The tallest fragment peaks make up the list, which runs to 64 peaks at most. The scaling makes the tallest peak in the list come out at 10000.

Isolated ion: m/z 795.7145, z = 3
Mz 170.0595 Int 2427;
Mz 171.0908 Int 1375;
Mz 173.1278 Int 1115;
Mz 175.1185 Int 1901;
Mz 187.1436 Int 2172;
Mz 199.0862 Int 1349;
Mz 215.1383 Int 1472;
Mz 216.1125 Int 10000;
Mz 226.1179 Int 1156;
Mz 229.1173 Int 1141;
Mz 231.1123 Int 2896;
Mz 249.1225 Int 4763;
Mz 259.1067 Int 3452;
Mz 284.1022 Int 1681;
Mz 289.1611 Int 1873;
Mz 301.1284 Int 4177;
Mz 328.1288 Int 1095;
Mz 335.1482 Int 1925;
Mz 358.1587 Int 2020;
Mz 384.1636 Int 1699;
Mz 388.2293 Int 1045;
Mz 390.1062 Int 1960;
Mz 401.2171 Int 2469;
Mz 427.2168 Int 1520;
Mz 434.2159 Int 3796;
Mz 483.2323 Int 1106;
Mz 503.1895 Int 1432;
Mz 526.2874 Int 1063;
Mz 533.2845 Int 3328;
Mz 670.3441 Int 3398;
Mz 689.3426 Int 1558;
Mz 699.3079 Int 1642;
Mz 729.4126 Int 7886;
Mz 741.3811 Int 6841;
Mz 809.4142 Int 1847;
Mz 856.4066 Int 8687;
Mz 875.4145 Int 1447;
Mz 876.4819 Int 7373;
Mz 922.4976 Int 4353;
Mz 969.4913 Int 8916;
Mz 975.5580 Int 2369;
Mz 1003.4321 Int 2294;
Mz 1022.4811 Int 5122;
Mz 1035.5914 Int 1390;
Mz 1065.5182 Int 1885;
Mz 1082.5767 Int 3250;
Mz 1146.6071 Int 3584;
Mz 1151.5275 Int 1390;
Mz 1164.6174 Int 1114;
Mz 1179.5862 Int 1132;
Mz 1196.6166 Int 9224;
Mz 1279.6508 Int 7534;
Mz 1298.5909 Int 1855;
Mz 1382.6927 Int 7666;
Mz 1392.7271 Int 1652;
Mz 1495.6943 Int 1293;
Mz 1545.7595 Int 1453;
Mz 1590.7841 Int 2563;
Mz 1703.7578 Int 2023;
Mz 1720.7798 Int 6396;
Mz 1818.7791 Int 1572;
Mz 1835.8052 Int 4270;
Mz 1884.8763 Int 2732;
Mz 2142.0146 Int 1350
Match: (+57.02)-WGTVC(+57.02)DNLWNLLDAHVVC(+57.02)R (prob. 70%) / another sequence or form (prob. 30%)
Fragment ions: 175.1185 (y1), 335.1482 (y2), 434.2159 (y3), 533.2845 (y4), 670.3441 (y5), 741.3811 (y6), 856.4066 (y7), 969.4913 (y8), 1082.5767 (y9), 1196.6166 (y10), 1382.6927 (y11), 1884.8763 (y15), 2142.0146 (y18), 301.1284 (b2), 1003.4321 (b8), 1179.5862 (y10-NH3), 384.1636 (b3-H2O), 483.2323 (b4-H2O), 1835.8052 (b15-NH3), 216.1125 (a1), 229.1173 (internal-LD), 390.1062 (internal-C(+57.02)DN), 503.1895 (internal-C(+57.02)DNL)

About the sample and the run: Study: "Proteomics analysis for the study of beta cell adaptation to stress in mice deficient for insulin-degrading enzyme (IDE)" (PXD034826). The sample material stems from Mus musculus. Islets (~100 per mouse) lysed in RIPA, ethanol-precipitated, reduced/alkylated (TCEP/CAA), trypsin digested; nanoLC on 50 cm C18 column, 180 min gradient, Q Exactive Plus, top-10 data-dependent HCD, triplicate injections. Experimental condition: strain: NOD; material: pancreatic islets. Digestion protease: trypsin. Charge deconvolution was applied to those fragments whose charge was readable.